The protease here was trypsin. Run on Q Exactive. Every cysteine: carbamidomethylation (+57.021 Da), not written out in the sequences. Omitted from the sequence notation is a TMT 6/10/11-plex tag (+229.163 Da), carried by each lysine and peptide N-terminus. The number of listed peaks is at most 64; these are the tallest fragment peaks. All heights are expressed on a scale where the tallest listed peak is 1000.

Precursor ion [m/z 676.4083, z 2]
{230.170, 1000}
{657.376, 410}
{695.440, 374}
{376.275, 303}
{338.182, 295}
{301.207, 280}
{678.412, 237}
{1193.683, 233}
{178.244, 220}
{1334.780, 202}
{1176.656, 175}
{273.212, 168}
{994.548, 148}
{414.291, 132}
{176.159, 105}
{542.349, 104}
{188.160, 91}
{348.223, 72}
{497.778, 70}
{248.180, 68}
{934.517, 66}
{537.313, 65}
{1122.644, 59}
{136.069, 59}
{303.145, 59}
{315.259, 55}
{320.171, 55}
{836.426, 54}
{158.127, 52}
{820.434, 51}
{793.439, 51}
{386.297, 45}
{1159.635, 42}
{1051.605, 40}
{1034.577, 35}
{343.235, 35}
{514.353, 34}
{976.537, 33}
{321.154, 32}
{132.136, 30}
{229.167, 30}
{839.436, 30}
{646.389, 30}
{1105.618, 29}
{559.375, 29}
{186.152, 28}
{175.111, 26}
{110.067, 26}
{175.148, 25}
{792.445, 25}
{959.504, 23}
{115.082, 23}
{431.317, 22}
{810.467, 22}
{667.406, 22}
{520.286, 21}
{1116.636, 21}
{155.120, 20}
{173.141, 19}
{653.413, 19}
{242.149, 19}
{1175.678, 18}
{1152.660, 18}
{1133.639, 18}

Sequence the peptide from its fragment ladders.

Precursor m/z = 676.4083, charge = 2+, neutral mass = 1350.802 Da.

The y-ion series, read from the C-terminus, with a start of 19.018 (water plus a proton):
y1 376.275: +357.257 = K(+229.16)
y3 695.440: +319.165 = perhaps R + Y (order unknown)
y4 810.467: +115.027 = D
y6 1051.605: +241.138 = perhaps L/I + Q (order unknown)
End of the y ladder to MH+: 300.20 = A with the terminal +229.16

The b ions, taken from the N-terminus, build up from a proton (1.007):
b1 301.207: +300.200 = A with the terminal +229.16
b2 414.291: +113.084 = L/I
b3 542.349: +128.058 = Q
b4 657.376: +115.027 = D
b5 820.434: +163.058 = Y
b6 976.537: +156.103 = R
Delta mass, final b ion to full peptide (MH+ minus water): 357.26 = K(+229.16)

Sequence matched: ALQDYRK (theoretical mass 1350.803 Da). The mass differences alone cannot distinguish L from I.

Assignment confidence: almost certain, 99%
Peaks accounted for: 230.17 intact tag, 273.21 a1, 301.21 b1, 376.28 y1, 386.30 a2, 414.29 b2, 514.35 a3, 542.35 b3, 657.38 b4, 667.41 p-H2O^2+, 678.41 y3-NH3, 695.44 y3, 792.45 a5, 793.44 y4-NH3, 810.47 y4, 820.43 b5, 976.54 b6, 1034.58 y6-NH3, 1051.61 y6